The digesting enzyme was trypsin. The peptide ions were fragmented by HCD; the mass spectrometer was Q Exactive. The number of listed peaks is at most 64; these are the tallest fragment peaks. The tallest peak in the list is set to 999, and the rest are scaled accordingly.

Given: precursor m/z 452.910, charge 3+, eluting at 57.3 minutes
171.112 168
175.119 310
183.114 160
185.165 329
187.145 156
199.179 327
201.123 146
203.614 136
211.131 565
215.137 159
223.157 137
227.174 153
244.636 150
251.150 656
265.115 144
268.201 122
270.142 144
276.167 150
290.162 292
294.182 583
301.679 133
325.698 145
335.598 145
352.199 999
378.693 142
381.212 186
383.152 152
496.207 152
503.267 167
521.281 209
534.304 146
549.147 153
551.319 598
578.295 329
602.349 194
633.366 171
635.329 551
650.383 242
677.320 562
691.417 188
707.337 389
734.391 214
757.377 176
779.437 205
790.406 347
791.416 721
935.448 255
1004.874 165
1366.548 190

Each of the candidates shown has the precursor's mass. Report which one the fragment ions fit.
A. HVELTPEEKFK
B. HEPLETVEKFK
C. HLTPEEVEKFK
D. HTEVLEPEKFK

Candidate C, HLTPEEVEKFK. Ion matches (b and y): 4 for A, 7 for B, 11 for C and 4 for D.

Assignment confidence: secure, 99%
Peak identities:
352.199  b3
251.150  b2
551.319  y4
294.182  y2
707.337  b6
578.295  b5
935.448  b8
650.383  y5
779.437  y6
381.212  y6-18^2
633.366  y5-17
503.267  y8^2
325.698  y5^2
223.157  a2